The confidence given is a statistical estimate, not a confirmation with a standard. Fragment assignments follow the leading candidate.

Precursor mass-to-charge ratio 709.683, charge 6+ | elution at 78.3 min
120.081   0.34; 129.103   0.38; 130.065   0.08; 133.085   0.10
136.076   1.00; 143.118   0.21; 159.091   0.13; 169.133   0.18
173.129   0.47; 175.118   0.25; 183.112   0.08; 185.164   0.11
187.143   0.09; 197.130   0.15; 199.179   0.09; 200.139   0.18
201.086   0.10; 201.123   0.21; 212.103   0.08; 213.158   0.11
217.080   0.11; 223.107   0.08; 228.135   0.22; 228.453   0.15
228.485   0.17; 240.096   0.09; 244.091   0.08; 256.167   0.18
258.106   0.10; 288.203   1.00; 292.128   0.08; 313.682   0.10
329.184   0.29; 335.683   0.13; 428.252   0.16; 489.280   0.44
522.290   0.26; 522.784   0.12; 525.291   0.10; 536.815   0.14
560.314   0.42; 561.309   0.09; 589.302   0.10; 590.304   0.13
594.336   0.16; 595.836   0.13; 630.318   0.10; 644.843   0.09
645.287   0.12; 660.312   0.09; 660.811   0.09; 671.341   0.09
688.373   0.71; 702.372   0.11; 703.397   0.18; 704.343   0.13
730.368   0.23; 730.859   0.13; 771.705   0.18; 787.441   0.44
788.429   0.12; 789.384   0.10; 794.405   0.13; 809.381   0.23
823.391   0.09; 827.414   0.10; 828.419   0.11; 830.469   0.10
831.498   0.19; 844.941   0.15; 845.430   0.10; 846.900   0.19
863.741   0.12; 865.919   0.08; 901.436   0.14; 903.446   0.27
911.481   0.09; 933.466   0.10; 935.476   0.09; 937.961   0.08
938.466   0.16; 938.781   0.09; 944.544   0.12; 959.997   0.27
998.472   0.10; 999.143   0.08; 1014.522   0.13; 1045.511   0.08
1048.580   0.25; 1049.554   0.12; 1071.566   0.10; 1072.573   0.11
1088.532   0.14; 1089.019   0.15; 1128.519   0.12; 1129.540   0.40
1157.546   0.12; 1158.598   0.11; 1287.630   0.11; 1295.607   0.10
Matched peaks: 136.076 immonium Y, 173.129 a2, 787.441 b7, 120.081 immonium F, 329.184 b3, 522.290 y8²⁺, 175.118 y1, 730.368 y12²⁺, 201.123 b2, 771.705 y19³⁺, 428.252 b4, 938.466 y15²⁺+i, 844.941 y14²⁺, 1088.532 y18²⁺, 901.436 y22³⁺, 159.091 immonium W, 794.405 y13²⁺, 863.741 y21³⁺, 1158.598 y9, 630.318 y10²⁺, 998.472 y24³⁺, 183.112 b2-H2O, 937.961 y15²⁺
Peptide matches:
* TVQVPVYSEQEYQLYLHDDAWTKAETDHLFDLSRR (firm, 99%)
Backbone bonds with an ion: 17 of 34; Stretches of unproven order: T1-V2, P5-Y7, S8-E11, Y12-Q13, Y15-L16, D18-A20, A24-E25, H28-R34

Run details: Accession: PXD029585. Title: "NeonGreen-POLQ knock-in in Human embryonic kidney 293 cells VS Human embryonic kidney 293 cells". Sample species: Homo sapiens. Sample conditions: strain: HEK-293T; material: nuclear extract; extract: mNeonGreen-Trap immunoprecipitation. Digest: trypsin. MS/MS on Orbitrap Exploris 480, fragmentation by HCD.